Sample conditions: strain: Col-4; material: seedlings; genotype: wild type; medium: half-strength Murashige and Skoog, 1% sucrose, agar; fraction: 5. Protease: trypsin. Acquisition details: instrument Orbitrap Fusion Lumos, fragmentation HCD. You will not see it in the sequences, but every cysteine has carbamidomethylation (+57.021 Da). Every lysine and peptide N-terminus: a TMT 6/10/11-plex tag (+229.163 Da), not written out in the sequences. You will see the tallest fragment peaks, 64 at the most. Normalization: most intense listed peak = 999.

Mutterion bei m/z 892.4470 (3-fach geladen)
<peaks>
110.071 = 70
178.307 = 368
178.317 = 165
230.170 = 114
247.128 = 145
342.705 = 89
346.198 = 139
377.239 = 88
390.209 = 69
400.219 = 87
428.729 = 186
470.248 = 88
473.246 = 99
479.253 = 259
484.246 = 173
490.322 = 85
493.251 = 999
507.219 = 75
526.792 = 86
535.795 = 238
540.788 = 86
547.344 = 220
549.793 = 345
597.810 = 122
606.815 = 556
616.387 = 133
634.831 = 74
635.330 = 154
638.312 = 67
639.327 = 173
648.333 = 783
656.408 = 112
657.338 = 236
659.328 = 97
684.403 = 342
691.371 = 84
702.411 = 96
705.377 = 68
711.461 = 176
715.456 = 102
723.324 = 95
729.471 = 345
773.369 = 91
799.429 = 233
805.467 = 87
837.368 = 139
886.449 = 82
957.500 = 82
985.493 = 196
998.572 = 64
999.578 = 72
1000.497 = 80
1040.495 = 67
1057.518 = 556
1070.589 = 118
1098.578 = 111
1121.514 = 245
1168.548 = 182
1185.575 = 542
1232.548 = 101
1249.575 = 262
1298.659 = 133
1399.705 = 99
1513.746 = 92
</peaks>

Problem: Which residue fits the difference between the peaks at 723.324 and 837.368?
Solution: With a residue mass of 114.043, asparagine (N) matches the gap of 114.044.

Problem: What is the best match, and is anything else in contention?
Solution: FLGHN(+0.98)GEINTIQGNLNWM(+15.99)QSR (85%); FLGHN(+0.98)GEINTIQGNLNW(+15.99)MQSR (10%)

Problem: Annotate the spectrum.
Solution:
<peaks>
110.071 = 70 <immonium H>
178.307 = 368 <n/a>
178.317 = 165 <n/a>
230.170 = 114 <cleaved tag>
247.128 = 145 <n/a>
342.705 = 89 <b4++>
346.198 = 139 <n/a>
377.239 = 88 <b1+>
390.209 = 69 <y3+>
400.219 = 87 <b5++>
428.729 = 186 <b6++>
470.248 = 88 <n/a>
473.246 = 99 <y4-CH4SO+>
479.253 = 259 <n/a>
484.246 = 173 <b7-H2O++>
490.322 = 85 <b2+>
493.251 = 999 <b7++>
507.219 = 75 <n/a>
526.792 = 86 <n/a>
535.795 = 238 <n/a>
540.788 = 86 <b8-H2O++>
547.344 = 220 <b3+>
549.793 = 345 <b8++>
597.810 = 122 <b9-H2O++>
606.815 = 556 <b9++>
616.387 = 133 <n/a>
634.831 = 74 <n/a>
635.330 = 154 <n/a>
638.312 = 67 <n/a>
639.327 = 173 <n/a>
648.333 = 783 <b10-H2O++>
656.408 = 112 <a4+>
657.338 = 236 <b10++>
659.328 = 97 <y5-CH4SO+>
684.403 = 342 <b4+>
691.371 = 84 <n/a>
702.411 = 96 <n/a>
705.377 = 68 <n/a>
711.461 = 176 <n/a>
715.456 = 102 <n/a>
723.324 = 95 <y5+>
729.471 = 345 <n/a>
773.369 = 91 <y6-CH4SO+>
799.429 = 233 <b5+>
805.467 = 87 <n/a>
837.368 = 139 <y6+>
886.449 = 82 <p-H2O+++>
957.500 = 82 <a7+>
985.493 = 196 <b7+>
998.572 = 64 <n/a>
999.578 = 72 <n/a>
1000.497 = 80 <y8-CH4SO+>
1040.495 = 67 <n/a>
1057.518 = 556 <y9-CH4SO+>
1070.589 = 118 <a8+>
1098.578 = 111 <b8+>
1121.514 = 245 <y9+>
1168.548 = 182 <n/a>
1185.575 = 542 <y10-CH4SO+>
1232.548 = 101 <y10-NH3+>
1249.575 = 262 <y10+>
1298.659 = 133 <y11-CH4SO+>
1399.705 = 99 <y12-CH4SO+>
1513.746 = 92 <y13-CH4SO+>
</peaks>

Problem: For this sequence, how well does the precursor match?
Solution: +2.5 ppm, based on a calculated m/z of 892.4448.